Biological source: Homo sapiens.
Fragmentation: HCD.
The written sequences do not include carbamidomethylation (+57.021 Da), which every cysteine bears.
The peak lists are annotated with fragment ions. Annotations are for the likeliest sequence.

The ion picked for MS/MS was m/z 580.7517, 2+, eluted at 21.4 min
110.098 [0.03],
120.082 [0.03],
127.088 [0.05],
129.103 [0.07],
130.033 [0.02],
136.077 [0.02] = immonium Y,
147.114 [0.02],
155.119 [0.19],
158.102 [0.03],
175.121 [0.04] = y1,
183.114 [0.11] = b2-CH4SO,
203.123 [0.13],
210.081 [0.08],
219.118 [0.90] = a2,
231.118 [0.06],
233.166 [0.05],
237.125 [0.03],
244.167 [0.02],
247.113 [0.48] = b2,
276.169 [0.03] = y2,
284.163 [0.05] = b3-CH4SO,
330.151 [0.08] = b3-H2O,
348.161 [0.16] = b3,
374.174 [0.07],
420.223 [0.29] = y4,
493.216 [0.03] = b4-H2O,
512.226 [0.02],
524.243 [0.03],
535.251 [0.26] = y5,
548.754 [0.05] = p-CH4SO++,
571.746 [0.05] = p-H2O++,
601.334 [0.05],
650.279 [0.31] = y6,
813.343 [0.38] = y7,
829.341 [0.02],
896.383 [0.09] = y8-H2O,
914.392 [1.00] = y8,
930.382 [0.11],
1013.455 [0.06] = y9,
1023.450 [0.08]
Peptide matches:
- M(+15.99)VTYDDGSTR (near certain, 99%)
Precursor error: +6.3 ppm | Intensity explained: 79% | Protein match: Protein FAM3B (FAM3B, P58499) | Residues: 153-162 | Taxon: Homo sapiens | Measured neutral mass: 1159.489 Da | Residues the ladder does not order: G7-S8